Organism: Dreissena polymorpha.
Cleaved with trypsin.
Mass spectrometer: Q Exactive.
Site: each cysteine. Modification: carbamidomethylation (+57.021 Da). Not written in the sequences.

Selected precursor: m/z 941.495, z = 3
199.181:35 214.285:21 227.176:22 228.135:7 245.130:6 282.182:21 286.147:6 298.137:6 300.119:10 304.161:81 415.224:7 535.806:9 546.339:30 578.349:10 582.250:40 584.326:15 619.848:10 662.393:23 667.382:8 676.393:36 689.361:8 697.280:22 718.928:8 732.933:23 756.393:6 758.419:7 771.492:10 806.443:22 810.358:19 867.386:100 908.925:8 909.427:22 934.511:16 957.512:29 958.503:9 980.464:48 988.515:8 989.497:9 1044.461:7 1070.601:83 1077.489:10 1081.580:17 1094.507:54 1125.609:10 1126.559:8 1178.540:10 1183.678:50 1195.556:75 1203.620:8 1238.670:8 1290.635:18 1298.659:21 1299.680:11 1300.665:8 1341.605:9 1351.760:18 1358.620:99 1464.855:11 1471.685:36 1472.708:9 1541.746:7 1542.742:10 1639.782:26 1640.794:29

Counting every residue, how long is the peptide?
24 residues.

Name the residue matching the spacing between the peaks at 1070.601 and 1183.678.
The spacing comes out at 113.077. That corresponds to leucine or isoleucine (L/I), residue mass 113.084.

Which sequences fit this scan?
- ILYRPKPSDLPAIYTNLGIDYDER (confident)

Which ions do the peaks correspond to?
[(304.16, "y2"), (582.25, "y4"), (697.28, "y5"), (810.36, "y6"), (867.39, "y7"), (980.46, "y8"), (1094.51, "y9"), (1195.56, "y10"), (1358.62, "y11"), (1471.69, "y12"), (1542.74, "y13"), (1639.78, "y14"), (1298.66, "y22^2+"), (227.18, "b2"), (546.34, "b4"), (771.49, "b6"), (1070.60, "b9"), (535.81, "b9^2+"), (1183.68, "b10"), (1351.76, "b12"), (676.39, "b12^2+"), (1464.86, "b13"), (732.93, "b13^2+"), (286.15, "y2-H2O"), (1077.49, "y9-NH3"), (1178.54, "y10-NH3"), (1341.61, "y11-NH3"), (667.38, "b12-H2O^2+"), (199.18, "a2"), (228.14, "internal-NL"), (282.18, "internal-LPA"), (300.12, "internal-PSD"), (1640.79, "y14 isotope")]